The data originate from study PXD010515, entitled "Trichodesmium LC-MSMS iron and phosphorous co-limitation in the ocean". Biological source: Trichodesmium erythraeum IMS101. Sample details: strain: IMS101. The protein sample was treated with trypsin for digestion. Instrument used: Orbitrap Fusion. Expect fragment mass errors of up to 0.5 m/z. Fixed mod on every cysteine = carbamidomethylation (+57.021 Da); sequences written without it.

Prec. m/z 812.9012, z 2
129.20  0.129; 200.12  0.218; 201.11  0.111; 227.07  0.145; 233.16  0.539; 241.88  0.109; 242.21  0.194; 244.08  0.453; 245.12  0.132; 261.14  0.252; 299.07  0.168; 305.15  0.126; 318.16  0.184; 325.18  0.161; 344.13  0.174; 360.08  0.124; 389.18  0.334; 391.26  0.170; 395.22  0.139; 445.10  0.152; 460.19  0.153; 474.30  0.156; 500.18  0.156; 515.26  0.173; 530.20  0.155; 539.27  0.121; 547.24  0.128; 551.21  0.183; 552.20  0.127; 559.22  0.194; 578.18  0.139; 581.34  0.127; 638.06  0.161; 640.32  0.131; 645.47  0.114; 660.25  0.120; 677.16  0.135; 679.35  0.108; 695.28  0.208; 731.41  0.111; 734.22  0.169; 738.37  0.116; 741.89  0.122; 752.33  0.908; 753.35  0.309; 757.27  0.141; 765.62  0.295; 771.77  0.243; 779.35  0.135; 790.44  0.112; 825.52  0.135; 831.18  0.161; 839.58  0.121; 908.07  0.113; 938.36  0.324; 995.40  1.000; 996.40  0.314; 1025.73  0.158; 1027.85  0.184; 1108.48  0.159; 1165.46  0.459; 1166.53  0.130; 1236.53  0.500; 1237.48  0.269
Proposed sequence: FLQAGLGWGGSCFPK
Confidence in the match: confident, 99%
Modified residues: only the fixed ones; Elemental formula: C76H109N19O19S; Calculated monoisotopic mass: 1623.7868 Da; Mass error: +0.7 ppm; Explained intensity: 52%; Backbone bonds with an ion: 11 of 14; From protein: UDP-glucose 6-dehydrogenase (Tery_2477, Q111Y8); Organism: Trichodesmium erythraeum; Neutral mass: 1623.788 Da; Stretches of unproven order: F1-L2, G10-S11, P14-K15
Interpreted peaks: 227.07 -> y2-NH3+; 233.16 -> a2+; 244.08 -> y2+; 261.14 -> b2+; 389.18 -> b3+; 391.26 -> y3+; 460.19 -> b4+; 500.18 -> b5-NH3+; 551.21 -> y4+; 695.28 -> y6+; 752.33 -> y7+; 753.35 -> y7+ iso1; 938.36 -> y8+; 995.40 -> y9+; 996.40 -> y9+ iso1; 1108.48 -> y10+; 1165.46 -> y11+; 1166.53 -> y11+ iso1; 1236.53 -> y12+; 1237.48 -> y12+ iso1